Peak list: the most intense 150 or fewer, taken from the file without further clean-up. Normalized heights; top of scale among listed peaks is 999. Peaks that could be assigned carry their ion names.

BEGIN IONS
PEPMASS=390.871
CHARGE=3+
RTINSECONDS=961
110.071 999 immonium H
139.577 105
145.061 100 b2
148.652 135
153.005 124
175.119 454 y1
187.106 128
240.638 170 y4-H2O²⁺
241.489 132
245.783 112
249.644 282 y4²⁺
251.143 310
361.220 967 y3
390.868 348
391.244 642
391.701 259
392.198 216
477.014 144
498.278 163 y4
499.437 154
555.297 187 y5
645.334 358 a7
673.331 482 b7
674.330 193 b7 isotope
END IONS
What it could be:
1. SGREVSGHSVR (0.99)
Chemical formula: C46H79N19O17 | Calculated monoisotopic mass: 1169.5901 Da | Share of listed intensity explained: 61% | Bond coverage: 5 of 10 | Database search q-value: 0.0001 | From protein: SAFB-like transcription modulator (SLTM, Q9NWH9) | Location: 904-914 | Organism: Homo sapiens | Residues the ladder does not order: S1-G2, R3-S6, S9-V10

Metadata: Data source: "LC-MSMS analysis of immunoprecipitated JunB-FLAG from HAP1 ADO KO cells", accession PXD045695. The sample material stems from Homo sapiens. Sample conditions: strain: HAP1; material: cells; genotype: ADO knockout, transfected with JUNB-FLAG plasmid; health: chronic myelogenous leukemia derived cell line; treatment: non-targeting control siRNA; dose: 25 nM siRNA; medium: IMDM; extract: JUNB-FLAG immunoprecipitation (Flag-Trap), Arg-C digest. The mass spectrometer used was Orbitrap Eclipse, with HCD as the fragmentation method.